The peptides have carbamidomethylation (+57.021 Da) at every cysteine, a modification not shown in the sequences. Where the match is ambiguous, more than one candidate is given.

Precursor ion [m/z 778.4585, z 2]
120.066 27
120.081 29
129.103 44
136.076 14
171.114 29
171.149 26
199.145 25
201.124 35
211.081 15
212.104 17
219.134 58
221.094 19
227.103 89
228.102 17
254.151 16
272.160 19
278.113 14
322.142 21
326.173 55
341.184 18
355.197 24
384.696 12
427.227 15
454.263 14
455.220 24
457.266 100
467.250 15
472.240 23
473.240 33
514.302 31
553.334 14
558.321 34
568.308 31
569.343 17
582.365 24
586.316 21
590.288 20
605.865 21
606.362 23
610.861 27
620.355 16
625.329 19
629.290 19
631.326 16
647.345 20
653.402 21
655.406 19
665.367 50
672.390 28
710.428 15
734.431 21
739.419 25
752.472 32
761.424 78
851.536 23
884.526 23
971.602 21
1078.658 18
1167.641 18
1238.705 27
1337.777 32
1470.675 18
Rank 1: IGTSGGIGLKPGTVVVT
Conf.: 0.99
Mods: none; Intensity explained: 32%; Cleavages seen: 8 of 16; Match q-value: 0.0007; Protein match: Uridine phosphorylase (upp1, A0A8M6YTG2); Taxon: Danio rerio; Order not fixed by the main ion series: I1-G2, S4-G6, G8-K10, P11-V14
Identified fragments: y1 120.07; b2 171.11; y2-H2O 201.12; y2 219.13; b3-H2O 254.15; b3 272.16; b4-H2O 341.18; int PGTV 355.20; int PGTVV 454.26; b6-H2O 455.22; b6 473.24; int PGTVVV 553.33; b7-H2O 568.31; b7 586.32; b14-H2O^2+ 610.86; b8-H2O 625.33; y7 672.39; b16-NH3^2+ 710.43; b10 884.53; b14 1238.71; b15 1337.78

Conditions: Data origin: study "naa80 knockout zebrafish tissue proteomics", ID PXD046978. The specimen is from Danio rerio. The sample: material: gut; genotype: wild type. The protease here was trypsin. MS2 spectra: HCD, acquired on Orbitrap Exploris 480.